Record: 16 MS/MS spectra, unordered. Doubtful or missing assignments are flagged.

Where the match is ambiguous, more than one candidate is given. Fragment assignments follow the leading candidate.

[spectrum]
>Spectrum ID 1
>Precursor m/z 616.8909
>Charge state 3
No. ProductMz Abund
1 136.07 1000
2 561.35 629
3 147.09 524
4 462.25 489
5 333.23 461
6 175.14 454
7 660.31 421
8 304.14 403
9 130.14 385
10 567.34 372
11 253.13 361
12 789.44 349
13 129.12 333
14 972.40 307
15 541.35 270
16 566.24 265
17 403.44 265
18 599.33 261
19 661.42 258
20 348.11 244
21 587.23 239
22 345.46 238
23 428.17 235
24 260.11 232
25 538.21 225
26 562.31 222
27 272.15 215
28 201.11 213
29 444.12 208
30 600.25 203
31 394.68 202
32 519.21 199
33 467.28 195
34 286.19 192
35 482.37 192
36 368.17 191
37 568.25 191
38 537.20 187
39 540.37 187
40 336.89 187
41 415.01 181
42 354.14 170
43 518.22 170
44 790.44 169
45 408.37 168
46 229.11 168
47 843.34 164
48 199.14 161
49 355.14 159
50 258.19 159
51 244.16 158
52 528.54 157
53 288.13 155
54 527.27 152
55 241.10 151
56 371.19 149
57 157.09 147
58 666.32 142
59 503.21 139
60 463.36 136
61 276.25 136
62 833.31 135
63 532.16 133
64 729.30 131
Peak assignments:
147.09,y_1 +K
276.25,y_2 +E
333.23,y_3 +G
462.25,y_4 +E
561.35,y_5 +V
660.31,y_6 +V
789.44,y_7 +E
253.13,b_2 +DH
129.12,y_1-H2O
130.14,y_1-NH3
258.19,y_2-H2O
537.20,b_5-H3PO4
833.31,b_7-H3PO4
463.36,y_4 iso1
562.31,y_5 iso1
790.44,y_7 iso1
Ranking: {"DHSS(ph)QS(ph)EEEVVEGEK": 0.45, "DHS(ph)SQS(ph)EEEVVEGEK": 0.40, "DHS(ph)S(ph)QSEEEVVEGEK": 0.15}
Too few site-determining ions to place the modification firmly.
Precursor neutral mass: 1847.651 Da

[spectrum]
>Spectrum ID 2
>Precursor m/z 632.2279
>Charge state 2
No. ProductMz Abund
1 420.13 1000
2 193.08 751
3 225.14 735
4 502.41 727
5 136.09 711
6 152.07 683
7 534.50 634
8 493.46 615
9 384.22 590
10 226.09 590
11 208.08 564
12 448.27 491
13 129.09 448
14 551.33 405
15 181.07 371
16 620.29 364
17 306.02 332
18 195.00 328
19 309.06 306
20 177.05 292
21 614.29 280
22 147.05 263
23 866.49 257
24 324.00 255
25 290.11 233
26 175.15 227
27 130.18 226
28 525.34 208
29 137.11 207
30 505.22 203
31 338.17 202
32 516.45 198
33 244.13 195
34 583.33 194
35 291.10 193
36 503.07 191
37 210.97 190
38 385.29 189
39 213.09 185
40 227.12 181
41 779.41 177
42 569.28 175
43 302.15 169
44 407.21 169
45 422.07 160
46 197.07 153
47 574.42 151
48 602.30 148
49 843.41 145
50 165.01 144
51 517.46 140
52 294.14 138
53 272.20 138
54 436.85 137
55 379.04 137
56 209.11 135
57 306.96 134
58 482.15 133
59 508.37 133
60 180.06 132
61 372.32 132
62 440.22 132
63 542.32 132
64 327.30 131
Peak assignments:
147.05,y_1 +K
294.14,y_2 +M(ox)
448.27,y_4 +PG
420.13,y_7^2 +GS(ph)S(ph)
225.14,b_2 +HS
338.17,b_3 +L
482.15,b_5 +SG
129.09,y_1-H2O
407.21,b_4-H2O
551.33,b_6-H3PO4
436.85,b_9-H3PO4^2
197.07,a_2
583.33,prec-H3PO4^2
Ranking: {"HSLSGS(ph)S(ph)PGM(ox)K": 0.70, "HSLS(ph)GSS(ph)PGM(ox)K": 0.25}
Too few site-determining ions to place the modification firmly.
Precursor neutral mass: 1262.441 Da

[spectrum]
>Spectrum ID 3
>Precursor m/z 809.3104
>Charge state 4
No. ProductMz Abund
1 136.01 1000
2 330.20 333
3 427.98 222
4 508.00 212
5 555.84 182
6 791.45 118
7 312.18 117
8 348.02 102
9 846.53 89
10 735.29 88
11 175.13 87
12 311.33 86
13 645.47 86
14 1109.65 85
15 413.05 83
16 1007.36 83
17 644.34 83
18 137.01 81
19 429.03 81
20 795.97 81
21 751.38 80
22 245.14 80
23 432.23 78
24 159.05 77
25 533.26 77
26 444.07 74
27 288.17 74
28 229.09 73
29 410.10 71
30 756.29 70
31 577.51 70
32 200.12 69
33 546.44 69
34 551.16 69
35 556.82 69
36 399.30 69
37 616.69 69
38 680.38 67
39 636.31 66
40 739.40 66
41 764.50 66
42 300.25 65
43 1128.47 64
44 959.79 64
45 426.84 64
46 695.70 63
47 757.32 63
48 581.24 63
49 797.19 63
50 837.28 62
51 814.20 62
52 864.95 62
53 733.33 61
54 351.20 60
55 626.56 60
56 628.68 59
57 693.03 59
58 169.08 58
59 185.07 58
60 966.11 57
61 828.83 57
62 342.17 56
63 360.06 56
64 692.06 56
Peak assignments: -
Ranking: unidentified
Precursor neutral mass: 3233.212 Da

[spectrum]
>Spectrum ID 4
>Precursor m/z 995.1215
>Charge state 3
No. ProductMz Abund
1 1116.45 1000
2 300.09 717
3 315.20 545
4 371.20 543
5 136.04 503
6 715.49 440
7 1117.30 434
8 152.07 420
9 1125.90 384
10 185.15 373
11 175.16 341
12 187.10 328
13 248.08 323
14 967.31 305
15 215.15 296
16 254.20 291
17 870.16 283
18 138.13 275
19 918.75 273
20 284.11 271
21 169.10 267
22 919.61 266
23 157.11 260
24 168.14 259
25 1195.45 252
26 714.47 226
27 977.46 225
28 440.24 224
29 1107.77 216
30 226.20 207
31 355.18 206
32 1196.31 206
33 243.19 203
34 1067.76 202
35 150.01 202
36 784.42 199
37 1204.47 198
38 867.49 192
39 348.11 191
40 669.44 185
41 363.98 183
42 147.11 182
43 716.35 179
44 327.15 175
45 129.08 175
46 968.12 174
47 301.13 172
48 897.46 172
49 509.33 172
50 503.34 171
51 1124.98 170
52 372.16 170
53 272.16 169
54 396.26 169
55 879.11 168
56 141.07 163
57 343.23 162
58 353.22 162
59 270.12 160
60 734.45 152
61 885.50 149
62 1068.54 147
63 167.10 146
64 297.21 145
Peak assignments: -
Ranking: no reliable match
Precursor neutral mass: 2982.343 Da

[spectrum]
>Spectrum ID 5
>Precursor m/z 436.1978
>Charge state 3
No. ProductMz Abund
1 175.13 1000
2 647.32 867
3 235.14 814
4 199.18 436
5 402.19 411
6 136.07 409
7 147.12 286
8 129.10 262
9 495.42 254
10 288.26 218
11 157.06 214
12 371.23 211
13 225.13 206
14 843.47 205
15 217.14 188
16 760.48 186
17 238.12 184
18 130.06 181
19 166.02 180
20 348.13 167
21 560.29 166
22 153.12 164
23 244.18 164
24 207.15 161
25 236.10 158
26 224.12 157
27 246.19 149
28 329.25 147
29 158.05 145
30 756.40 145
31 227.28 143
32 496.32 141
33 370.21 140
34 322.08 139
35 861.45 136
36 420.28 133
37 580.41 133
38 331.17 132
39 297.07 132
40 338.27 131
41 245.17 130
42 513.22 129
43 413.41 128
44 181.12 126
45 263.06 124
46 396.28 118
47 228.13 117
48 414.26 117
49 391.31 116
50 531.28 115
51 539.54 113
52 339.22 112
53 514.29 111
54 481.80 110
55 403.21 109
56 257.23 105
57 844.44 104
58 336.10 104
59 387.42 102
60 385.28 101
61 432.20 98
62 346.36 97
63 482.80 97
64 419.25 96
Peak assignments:
175.13,y_1 +R
288.26,y_2 +I
402.19,y_3 +N
531.28,y_4 +E
348.13,b_3 +IPH
157.06,y_1-H2O
513.22,y_4-H2O
403.21,y_3 iso1
Ranking: {"IPHSS(ph)SSENIR": 0.30, "IPHSSS(ph)SENIR": 0.30, "IPHS(ph)SSSENIR": 0.25, "IPHSSSS(ph)ENIR": 0.10}
Too few site-determining ions to place the modification firmly.
Precursor neutral mass: 1305.572 Da

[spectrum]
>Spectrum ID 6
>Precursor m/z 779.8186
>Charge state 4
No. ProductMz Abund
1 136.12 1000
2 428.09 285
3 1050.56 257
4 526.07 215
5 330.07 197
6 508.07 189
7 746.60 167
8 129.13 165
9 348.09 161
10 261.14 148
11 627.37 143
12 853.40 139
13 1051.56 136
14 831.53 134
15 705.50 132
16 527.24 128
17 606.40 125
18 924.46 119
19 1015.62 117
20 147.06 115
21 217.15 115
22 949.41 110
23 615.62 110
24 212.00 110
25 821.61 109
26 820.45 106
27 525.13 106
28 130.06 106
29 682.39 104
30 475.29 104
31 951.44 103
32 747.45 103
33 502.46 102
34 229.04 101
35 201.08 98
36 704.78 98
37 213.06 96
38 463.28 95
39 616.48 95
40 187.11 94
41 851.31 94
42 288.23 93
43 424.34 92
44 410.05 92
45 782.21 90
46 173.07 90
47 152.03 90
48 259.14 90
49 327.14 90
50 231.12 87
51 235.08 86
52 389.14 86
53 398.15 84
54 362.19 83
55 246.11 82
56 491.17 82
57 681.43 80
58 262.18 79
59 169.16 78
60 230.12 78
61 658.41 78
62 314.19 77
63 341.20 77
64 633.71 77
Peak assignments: -
Ranking: unknown
Precursor neutral mass: 3115.245 Da

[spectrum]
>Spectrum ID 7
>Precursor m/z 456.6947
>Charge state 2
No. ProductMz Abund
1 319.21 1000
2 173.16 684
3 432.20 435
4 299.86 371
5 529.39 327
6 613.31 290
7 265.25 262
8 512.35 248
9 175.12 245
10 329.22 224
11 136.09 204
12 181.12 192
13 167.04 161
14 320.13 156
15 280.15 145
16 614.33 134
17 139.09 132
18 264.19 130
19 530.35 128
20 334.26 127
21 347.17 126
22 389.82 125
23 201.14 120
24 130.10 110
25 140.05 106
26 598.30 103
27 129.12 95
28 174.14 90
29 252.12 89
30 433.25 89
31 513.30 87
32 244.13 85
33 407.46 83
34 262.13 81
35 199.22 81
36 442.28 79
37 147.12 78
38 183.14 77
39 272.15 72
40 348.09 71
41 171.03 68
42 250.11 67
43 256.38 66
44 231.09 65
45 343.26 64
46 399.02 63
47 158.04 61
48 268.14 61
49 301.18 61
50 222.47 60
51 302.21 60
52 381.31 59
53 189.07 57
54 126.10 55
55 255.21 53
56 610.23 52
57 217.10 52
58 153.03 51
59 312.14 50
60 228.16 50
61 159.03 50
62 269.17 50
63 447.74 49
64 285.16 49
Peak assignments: -
Ranking: unassigned
Precursor neutral mass: 911.375 Da

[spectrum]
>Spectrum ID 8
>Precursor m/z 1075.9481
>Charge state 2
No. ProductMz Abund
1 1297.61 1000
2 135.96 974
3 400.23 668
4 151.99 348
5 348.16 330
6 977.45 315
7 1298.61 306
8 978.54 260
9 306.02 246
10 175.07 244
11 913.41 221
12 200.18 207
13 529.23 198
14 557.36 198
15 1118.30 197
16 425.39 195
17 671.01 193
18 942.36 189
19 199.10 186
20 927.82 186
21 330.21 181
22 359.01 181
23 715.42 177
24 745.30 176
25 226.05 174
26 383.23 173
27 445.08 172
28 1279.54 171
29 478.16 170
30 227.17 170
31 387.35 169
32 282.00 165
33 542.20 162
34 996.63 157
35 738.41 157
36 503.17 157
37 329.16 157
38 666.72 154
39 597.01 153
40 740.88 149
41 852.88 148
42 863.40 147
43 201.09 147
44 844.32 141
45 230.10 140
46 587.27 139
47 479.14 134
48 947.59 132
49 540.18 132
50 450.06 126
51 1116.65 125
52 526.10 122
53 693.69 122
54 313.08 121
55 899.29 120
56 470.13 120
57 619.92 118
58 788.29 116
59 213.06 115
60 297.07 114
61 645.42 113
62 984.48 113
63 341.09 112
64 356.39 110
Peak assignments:
175.07,y_1 +R
400.23,y_3 +PQ
529.23,y_4 +E
715.42,y_6 +GE
844.32,y_7 +E
200.18,b_2 +AQ
297.07,b_3 +P
383.23,y_3-NH3
913.41,y_8-H3PO4
984.48,y_9-H3PO4
1297.61,y_12-H3PO4
738.41,b_7-H2O
Ranking: {"AQPTTQEPESAS(ph)EGEEPQR": 0.85, "AQPTTQEPES(ph)ASEGEEPQR": 0.10}
Too few site-determining ions to place the modification firmly.
Modified residues: phosphorylation on S12
Precursor neutral mass: 2149.882 Da
Residues whose order the peaks leave open: A1-Q2, T4-S12, G14-E15, P17-Q18

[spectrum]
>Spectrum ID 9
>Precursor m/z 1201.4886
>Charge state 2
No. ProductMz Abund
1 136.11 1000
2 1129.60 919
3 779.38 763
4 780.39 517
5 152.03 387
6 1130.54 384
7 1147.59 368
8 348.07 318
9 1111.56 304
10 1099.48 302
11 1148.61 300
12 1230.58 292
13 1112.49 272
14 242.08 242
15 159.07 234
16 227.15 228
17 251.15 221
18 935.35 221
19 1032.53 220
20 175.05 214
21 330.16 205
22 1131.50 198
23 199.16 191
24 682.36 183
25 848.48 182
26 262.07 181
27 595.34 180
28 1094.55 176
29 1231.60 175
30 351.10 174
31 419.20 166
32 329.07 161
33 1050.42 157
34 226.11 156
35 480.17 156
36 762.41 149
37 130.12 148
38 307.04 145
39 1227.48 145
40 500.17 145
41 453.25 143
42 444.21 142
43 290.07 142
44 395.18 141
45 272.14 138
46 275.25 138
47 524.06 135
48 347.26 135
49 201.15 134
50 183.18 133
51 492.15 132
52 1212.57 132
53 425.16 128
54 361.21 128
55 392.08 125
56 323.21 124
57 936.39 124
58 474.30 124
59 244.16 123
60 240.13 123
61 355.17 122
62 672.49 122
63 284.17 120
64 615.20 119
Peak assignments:
175.05,y_1 +R
262.07,y_2 +S
595.34,y_5 +TTM
682.36,y_6 +S
779.38,y_7 +P
1050.42,y_10 +PSS
1147.59,y_11 +P
1129.60,y_19^2
244.16,y_2-H2O
762.41,y_7-NH3
848.48,y_8-H2O
935.35,y_9-H2O
1032.53,y_10-H2O
1230.58,y_12-H3PO4
242.08,b_3-H2O
492.15,b_5-H2O
395.18,a_4
136.11,immonium Y
159.07,immonium W
936.39,y_9-H2O iso1
1148.61,y_11 iso1
1231.60,y_12-H3PO4 iso1
Ranking: {"GSDYSWSYQT(ph)PPSSPSTTMSR": 0.55, "GSDYS(ph)WSYQTPPSSPSTTMSR": 0.10, "GSDYSWS(ph)YQTPPSSPSTTMSR": 0.10, "GSDYSWSYQTPPSS(ph)PSTTMSR": 0.10}
Too few site-determining ions to place the modification firmly.
Precursor neutral mass: 2400.963 Da

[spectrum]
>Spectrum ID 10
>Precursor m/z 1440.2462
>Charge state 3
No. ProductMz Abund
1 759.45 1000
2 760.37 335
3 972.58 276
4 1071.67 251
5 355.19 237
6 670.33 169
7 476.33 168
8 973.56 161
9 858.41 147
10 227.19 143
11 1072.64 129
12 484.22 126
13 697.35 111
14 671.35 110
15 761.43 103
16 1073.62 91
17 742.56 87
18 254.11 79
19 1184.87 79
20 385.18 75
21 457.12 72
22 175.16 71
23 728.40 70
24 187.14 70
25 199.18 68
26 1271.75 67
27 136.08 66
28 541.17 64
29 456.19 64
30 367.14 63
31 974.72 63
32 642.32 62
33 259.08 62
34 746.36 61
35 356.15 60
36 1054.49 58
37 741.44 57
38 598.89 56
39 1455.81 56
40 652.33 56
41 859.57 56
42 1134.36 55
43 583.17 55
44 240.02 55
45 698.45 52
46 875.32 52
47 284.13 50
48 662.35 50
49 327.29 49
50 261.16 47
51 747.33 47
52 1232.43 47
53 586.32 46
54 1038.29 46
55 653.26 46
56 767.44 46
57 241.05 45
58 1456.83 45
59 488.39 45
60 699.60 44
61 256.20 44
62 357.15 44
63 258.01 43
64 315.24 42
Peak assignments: -
Ranking: unknown
Precursor neutral mass: 4317.717 Da

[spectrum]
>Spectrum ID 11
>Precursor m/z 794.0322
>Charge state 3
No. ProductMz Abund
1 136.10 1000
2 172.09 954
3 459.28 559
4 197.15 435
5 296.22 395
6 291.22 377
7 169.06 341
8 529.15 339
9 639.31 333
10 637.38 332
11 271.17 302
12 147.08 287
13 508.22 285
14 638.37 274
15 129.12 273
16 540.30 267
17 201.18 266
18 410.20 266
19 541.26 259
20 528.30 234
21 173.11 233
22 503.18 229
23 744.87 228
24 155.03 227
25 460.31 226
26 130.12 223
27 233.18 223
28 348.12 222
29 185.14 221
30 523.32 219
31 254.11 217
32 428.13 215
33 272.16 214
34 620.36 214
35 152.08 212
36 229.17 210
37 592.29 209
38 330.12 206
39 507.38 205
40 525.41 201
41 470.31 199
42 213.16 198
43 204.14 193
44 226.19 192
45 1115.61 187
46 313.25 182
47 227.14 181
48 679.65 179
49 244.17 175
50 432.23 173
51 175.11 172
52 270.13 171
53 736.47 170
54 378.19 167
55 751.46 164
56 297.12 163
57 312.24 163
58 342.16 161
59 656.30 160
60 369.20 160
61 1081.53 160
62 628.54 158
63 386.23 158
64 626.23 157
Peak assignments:
147.08,y_1 +K
204.14,y_2 +G
291.22,y_3 +S
459.28,y_5 +PA
626.23,y_6 +S(ph)
172.09,b_2 +GN
271.17,b_3 +V
129.12,y_1-H2O
528.30,y_6-H3PO4
656.30,y_7-H3PO4
155.03,b_2-NH3
254.11,b_3-NH3
136.10,immonium Y
460.31,y_5 iso1
Ranking: {"GNVPVVLNNPYSENEQS(ph)PASGK": 0.99}
Modified residues: phosphorylation on S17
Precursor neutral mass: 2379.075 Da
Residues whose order the peaks leave open: G1-N2, P4-Q16, P18-A19

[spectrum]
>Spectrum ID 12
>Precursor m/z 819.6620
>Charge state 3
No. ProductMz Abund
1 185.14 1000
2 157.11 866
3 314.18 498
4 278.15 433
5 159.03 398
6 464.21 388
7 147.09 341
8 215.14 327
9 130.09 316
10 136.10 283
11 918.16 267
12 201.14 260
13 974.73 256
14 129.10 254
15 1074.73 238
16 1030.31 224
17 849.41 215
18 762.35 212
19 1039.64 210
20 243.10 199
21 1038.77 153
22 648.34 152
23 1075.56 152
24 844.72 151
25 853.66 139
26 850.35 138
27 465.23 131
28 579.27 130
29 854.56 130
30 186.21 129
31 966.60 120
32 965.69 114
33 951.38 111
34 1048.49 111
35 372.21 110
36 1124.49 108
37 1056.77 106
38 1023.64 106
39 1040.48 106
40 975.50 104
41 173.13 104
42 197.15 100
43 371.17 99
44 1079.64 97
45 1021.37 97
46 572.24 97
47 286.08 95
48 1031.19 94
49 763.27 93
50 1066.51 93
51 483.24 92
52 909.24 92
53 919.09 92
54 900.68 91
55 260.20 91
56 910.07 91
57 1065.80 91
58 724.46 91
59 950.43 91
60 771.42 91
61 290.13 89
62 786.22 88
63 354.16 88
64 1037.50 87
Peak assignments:
147.09,y_1 +K
278.15,y_2 +M
464.21,y_3 +W
579.27,y_4 +D
290.13,y_4^2
1048.49,y_8
951.38,y_15^2
185.14,b_2 +IA
314.18,b_3 +E
129.10,y_1-H2O
130.09,y_1-NH3
648.34,y_5-H3PO4
762.35,y_6-H3PO4
849.41,y_7-H3PO4
950.43,y_8-H3PO4
1037.50,y_9-H3PO4
1023.64,y_17-H3PO4^2
157.11,a_2
286.08,a_3
159.03,immonium W
465.23,y_3 iso1
763.27,y_6-H3PO4 iso1
850.35,y_7-H3PO4 iso1
Ranking: {"IAELEEERS(ph)QGSTSNS(ph)DWMK": 0.40, "IAELEEERS(ph)QGSTS(ph)NSDWMK": 0.20, "IAELEEERSQGS(ph)TSNS(ph)DWMK": 0.15, "IAELEEERS(ph)QGST(ph)SNSDWMK": 0.05}
Too few site-determining ions to place the modification firmly.
Precursor neutral mass: 2455.964 Da

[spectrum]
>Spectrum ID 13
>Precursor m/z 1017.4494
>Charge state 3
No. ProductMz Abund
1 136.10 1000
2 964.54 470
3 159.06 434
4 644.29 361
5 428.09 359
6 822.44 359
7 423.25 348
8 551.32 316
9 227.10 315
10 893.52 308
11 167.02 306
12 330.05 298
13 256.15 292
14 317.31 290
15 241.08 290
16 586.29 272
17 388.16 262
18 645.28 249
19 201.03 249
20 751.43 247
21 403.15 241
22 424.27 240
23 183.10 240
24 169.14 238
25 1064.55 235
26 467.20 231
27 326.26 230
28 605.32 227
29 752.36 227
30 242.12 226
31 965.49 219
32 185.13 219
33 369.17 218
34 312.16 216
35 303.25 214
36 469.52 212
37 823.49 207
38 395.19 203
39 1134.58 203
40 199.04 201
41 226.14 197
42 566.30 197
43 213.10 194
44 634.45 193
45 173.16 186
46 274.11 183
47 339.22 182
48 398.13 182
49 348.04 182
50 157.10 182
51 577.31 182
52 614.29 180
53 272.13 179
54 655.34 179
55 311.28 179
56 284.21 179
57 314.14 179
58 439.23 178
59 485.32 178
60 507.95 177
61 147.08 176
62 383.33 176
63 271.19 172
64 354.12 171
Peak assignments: -
Ranking: unidentified
Precursor neutral mass: 3049.326 Da

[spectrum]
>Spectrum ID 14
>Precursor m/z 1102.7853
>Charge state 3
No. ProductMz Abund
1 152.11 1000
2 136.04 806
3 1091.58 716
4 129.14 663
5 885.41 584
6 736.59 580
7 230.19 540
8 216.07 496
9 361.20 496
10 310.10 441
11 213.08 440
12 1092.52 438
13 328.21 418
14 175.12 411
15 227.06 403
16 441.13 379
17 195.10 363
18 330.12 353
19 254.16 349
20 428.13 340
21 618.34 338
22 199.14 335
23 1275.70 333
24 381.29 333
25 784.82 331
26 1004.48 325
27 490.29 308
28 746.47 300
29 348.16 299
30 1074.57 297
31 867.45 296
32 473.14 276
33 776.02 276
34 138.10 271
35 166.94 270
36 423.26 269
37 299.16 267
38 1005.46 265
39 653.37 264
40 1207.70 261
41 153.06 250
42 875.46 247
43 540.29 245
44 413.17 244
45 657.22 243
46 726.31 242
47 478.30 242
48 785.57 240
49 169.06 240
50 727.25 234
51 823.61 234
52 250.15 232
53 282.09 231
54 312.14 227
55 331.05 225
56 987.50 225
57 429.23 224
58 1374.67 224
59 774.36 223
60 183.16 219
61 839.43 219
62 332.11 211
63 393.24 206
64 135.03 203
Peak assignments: -
Ranking: no peptide assigned
Precursor neutral mass: 3305.334 Da

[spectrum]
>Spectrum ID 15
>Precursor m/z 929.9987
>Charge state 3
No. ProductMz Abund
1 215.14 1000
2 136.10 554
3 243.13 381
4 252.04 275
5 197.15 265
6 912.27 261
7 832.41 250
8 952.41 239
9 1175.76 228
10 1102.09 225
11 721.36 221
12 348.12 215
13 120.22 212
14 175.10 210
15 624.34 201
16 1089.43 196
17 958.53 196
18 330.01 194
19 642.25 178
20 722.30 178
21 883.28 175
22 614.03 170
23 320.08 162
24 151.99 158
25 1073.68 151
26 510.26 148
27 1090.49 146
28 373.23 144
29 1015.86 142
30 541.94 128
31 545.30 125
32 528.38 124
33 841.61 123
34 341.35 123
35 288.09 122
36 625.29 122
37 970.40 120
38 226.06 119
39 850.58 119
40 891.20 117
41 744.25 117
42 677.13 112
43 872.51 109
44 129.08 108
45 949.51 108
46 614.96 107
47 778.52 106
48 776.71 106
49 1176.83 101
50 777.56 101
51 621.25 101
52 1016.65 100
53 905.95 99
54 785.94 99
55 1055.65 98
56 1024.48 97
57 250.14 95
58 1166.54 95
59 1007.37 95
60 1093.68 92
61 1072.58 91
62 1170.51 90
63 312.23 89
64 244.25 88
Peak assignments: -
Ranking: unknown
Precursor neutral mass: 2786.974 Da

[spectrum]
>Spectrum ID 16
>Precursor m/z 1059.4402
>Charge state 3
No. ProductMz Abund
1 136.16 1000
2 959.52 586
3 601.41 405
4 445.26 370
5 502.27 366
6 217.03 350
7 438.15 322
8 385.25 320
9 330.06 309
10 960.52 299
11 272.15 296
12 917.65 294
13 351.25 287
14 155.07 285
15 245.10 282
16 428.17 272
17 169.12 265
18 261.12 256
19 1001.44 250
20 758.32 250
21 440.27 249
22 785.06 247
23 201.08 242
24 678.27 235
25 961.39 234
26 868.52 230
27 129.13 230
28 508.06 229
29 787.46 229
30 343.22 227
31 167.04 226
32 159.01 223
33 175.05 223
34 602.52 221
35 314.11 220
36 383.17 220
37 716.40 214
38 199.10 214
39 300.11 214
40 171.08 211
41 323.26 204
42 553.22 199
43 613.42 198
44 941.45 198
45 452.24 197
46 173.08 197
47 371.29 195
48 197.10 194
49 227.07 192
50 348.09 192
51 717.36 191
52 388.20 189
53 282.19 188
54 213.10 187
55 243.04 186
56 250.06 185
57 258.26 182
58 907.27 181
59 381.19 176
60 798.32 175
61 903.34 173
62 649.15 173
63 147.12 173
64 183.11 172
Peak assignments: -
Ranking: no peptide assigned
Precursor neutral mass: 3175.299 Da

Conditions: The sample under study is from Mus musculus. Run on Orbitrap Fusion Lumos. The fragment scans are low resolution (about ±0.5 m/z).